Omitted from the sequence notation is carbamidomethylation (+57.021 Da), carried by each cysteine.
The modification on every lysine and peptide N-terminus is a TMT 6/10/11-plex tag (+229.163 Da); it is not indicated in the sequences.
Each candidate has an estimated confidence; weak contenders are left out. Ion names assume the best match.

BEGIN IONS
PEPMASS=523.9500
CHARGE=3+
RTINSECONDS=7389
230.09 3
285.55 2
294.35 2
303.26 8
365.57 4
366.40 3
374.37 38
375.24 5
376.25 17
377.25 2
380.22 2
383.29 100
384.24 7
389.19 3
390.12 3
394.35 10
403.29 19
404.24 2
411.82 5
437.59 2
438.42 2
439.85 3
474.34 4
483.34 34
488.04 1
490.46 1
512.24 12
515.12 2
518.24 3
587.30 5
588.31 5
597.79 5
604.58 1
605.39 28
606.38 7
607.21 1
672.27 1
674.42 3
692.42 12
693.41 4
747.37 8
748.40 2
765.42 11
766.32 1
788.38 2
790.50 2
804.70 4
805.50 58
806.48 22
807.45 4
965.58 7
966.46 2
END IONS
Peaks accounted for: 376.25 [y1 +K], 765.42 [y4 +CNN[Deamidated]], 383.29 [y4²⁺], 439.85 [y5²⁺ +I], 692.42 [b4], 805.50 [b5 +I], 403.29 [b5²⁺], 597.79 [b8²⁺ +CNN[Deamidated]], 674.42 [b4-H2O], 394.35 [b5-H2O²⁺], 483.34 [y6²⁺ or b6²⁺], 605.39 [y3 or b3], 377.25 [y1 M+1], 693.41 [b4 M+1], 766.32 [y4 M+1], 806.48 [b5 M+1]
Sequences that fit:
1) LFDSICNN[Deamidated]K | good
2) LFDSICN[Deamidated]NK | speculative
Positional isomers that this scan does not fully resolve.
Observed mass: 1568.828 Da

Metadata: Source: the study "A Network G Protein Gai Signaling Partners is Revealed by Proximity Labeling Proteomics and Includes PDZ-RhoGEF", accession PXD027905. This one is from Homo sapiens. Digestion was done with trypsin. Run on Orbitrap Fusion, fragmented with CID. Low-resolution MS/MS; allow 0.5 m/z on fragment masses.